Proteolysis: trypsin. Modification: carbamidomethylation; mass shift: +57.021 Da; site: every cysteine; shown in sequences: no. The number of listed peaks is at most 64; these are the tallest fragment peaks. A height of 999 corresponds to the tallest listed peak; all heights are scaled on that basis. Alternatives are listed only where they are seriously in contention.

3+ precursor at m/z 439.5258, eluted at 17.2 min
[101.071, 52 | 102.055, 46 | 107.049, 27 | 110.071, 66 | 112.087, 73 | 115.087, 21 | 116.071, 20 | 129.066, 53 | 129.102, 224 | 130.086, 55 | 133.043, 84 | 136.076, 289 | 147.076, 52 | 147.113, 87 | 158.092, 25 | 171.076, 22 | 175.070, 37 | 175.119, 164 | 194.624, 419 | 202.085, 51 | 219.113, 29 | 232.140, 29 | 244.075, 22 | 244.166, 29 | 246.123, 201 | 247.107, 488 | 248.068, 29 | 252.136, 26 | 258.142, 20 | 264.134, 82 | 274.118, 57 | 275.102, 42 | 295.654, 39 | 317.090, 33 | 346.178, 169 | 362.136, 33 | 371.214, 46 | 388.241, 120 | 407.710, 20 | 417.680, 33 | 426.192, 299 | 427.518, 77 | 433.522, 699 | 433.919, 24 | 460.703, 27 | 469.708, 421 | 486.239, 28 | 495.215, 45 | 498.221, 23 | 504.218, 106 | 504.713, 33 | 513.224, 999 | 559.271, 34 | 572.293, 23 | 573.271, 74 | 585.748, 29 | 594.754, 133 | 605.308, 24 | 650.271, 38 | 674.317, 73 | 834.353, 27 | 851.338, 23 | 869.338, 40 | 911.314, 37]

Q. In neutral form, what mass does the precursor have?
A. 1315.556 Da, which is the difference m/z − 1.00728 multiplied by 3.

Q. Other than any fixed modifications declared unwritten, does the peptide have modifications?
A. No, nothing to report.

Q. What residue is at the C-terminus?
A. R, arginine.

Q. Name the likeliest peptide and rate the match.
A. QYSSCTSDGRR
Confidence: 0.99

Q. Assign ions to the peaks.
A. {"y1": 175.119, "y3": 388.241, "y3 2+": 194.624, "y4 2+": 252.136, "y5 2+": 295.654, "y6 2+": 346.178, "y7 2+": 426.192, "y8 2+": 469.708, "y9 2+": 513.224, "y10 2+": 594.754, "y1-NH3": 158.092, "y3-NH3": 371.214, "y4-NH3": 486.239, "y5-H2O": 572.293, "y5-NH3": 573.271, "y6-NH3": 674.317, "y7-NH3": 834.353, "y7-NH3 2+": 417.680, "y8-H2O 2+": 460.703, "y9-H2O 2+": 504.218, "y9-NH3 2+": 504.713, "y10-H2O 2+": 585.748, "b2-H2O": 274.118, "b2-NH3": 275.102, "b3-NH3": 362.136, "b8-H2O": 911.314, "a1": 101.071, "a2": 264.134, "precursor-H2O 3+": 433.522, "int SS-CO": 147.076, "int SS": 175.070, "int SC": 248.068, "Imm-R-NH3": 112.087, "Imm-C(cam)": 133.043, "Imm-Y": 136.076}

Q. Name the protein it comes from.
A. Matrix metalloproteinase-9 (Mmp9, P41245), residues 357 to 367.

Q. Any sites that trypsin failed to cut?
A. Missed cleavage count: 1; located after R10.